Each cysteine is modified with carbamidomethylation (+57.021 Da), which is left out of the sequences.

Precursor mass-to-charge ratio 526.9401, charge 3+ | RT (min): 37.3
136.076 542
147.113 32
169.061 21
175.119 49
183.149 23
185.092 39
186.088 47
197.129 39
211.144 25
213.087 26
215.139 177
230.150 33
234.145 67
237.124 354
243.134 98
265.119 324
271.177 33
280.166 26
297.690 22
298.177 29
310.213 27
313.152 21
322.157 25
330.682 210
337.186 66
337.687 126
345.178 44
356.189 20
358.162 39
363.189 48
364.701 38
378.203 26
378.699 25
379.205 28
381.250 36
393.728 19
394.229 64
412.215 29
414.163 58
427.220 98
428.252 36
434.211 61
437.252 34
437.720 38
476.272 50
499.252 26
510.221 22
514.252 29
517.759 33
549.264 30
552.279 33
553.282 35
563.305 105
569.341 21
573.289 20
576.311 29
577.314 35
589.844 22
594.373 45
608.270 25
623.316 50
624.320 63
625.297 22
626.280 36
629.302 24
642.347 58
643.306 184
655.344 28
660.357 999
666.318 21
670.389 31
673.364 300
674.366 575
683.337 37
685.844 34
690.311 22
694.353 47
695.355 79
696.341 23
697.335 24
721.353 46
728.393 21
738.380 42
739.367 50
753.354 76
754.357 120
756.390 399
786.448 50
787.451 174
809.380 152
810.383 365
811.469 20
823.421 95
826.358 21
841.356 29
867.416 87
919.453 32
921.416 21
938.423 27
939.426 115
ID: TKPDSNLYPSIESK (0.99)
Mods: none
Formula: C69H111N17O25
Precursor error: +3.0 ppm
Explained intensity: 41%
Cleavages seen: 9 of 13
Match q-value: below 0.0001
Neutral mass: 1577.798 Da
Order taken from the database: T1-K2, P3-N6
Assigned peaks: {"y(1)": 147.11, "y(2)": 234.15, "y(3)": 363.19, "y(4)": 476.27, "y(5)": 563.31, "y(6)": 660.36, "y(6)^2+": 330.68, "y(7)": 823.42, "y(7)^2+": 412.22, "b(2)": 230.15, "b(6)": 643.31, "b(6)^2+": 322.16, "b(7)": 756.39, "b(7)^2+": 378.70, "b(8)": 919.45, "b(10)^2+": 552.28, "y(3)-18": 345.18, "y(6)-18": 642.35, "b(6)-18": 625.30, "b(6)-17": 626.28, "b(6)-18^2+": 313.15, "b(7)-18": 738.38, "a(7)": 728.39, "internal PSI-18": 280.17, "internal PSI": 298.18, "internal PDSN": 414.16, "internal PSIE": 427.22, "internal PSIES": 514.25, "internal PDSNLY": 690.31, "imm Y": 136.08}
Likely also present: LEDAADVYR, 2+, precursor 526.26. Ions: y(1) 175.12, b(2) 243.13, b(3) 358.16, y(3) 437.25, y(5) 623.32, y(6) 694.35, y(7) 809.38, y(8) 938.42

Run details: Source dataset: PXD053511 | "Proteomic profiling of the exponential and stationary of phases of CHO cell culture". Organism: Cricetulus griseus. Conditions of this sample: strain: CHO-K1GS (non-antibody producing); material: cell pellet; medium: CD FortiCHO with 4 mM L-glutamine; treatment: cycloheximide before harvest; dose: 100 µg/ml for 5 min; time: 96 h (exponential phase). Digestion was done with trypsin. Instrument used: Orbitrap Eclipse. Fragmentation used: HCD.